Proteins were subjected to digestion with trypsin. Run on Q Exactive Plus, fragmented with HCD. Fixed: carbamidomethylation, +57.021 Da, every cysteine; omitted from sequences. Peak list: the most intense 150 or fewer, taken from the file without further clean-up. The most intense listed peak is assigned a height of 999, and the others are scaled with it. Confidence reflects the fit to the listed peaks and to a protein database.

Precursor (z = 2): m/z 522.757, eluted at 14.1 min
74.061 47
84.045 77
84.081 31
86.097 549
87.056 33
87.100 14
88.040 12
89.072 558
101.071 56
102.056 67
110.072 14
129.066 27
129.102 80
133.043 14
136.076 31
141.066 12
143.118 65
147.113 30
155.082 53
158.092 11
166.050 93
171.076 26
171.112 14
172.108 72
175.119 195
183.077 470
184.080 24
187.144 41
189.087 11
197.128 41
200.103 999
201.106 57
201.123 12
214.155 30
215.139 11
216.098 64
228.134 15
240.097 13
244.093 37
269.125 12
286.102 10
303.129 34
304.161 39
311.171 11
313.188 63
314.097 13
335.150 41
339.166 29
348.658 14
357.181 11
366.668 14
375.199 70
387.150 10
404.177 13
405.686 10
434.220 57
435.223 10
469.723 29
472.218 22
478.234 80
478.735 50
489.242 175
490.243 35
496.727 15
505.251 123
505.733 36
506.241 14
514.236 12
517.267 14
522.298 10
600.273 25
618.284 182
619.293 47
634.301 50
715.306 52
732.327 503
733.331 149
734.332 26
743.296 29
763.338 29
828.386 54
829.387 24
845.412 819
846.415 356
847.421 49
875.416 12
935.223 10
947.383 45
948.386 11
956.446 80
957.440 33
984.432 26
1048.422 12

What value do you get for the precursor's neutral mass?
By the relation M = (m/z − 1.00728) × 2, M is 1043.499 Da.

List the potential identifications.
AQLNENAER
ID confidence: confident

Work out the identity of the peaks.
ion	m/z
immonium E-H2O	84.045
immonium L/I	86.097
immonium N	87.056
immonium L/I isotope	87.100
immonium Q	101.071
immonium E	102.056
y1-NH3	158.092
a2	172.108
y1	175.119
b2-NH3	183.077
b2-NH3 isotope	184.080
b2	200.103
b2 isotope	201.106
int. NE-CO	216.098
int. LN	228.134
int. NE	244.093
y2	304.161
b3	313.188
y6++	366.668
y3	375.199
y4-NH3	472.218
y8-H2O++	478.234
y8-H2O++ isotope	478.735
y4	489.242
y4 isotope	490.243
y5-H2O	600.273
y5	618.284
y5 isotope	619.293
y6-NH3	715.306
y6	732.327
y6 isotope	733.331
y6 2nd isotope	734.332
y7-NH3	828.386
y7-NH3 isotope	829.387
y7	845.412
y7 isotope	846.415
y7 2nd isotope	847.421
y8-NH3	956.446

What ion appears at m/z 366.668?
m/z 366.668 is identified as y6++, representing the last 6 residues (NENAER), charge 2+.